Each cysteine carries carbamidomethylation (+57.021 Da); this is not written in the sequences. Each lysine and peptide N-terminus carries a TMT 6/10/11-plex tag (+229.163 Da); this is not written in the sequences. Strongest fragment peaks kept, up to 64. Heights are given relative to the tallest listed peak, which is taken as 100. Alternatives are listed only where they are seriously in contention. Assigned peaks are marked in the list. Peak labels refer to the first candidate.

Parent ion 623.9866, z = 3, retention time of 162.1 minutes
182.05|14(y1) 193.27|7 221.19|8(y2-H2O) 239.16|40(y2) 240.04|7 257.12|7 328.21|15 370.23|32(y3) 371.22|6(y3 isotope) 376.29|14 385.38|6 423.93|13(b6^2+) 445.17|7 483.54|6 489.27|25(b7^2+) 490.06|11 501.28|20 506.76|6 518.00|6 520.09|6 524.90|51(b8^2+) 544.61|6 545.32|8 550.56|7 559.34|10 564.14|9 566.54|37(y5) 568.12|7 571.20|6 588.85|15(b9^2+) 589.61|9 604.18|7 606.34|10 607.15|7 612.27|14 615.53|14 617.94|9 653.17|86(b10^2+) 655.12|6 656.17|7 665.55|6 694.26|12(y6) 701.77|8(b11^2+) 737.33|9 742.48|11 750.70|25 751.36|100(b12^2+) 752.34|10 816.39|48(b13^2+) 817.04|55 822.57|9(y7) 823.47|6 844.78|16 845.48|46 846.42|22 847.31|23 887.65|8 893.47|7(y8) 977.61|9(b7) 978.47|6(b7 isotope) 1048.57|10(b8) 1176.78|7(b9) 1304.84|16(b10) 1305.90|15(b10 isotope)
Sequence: LFVDAAMAQQPVMGY - 99%
Modifications: only the fixed ones | Theoretical neutral mass: 1868.9368 Da | Precursor error: +0.6 ppm | Explained intensity: 54% | Specificity: one end was not made by the enzyme | Order not fixed by the main ion series: L1-A6

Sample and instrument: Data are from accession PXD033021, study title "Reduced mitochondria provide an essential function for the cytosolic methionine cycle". Taxonomy: Paratrimastix pyriformis. The sample: material: cells; tmt channels: differential centrifugation subcellular fractions (LOPIT). Proteins were digested with trypsin. MS/MS on Orbitrap Fusion, fragmentation by CID. Fragment tolerance: 0.5 m/z.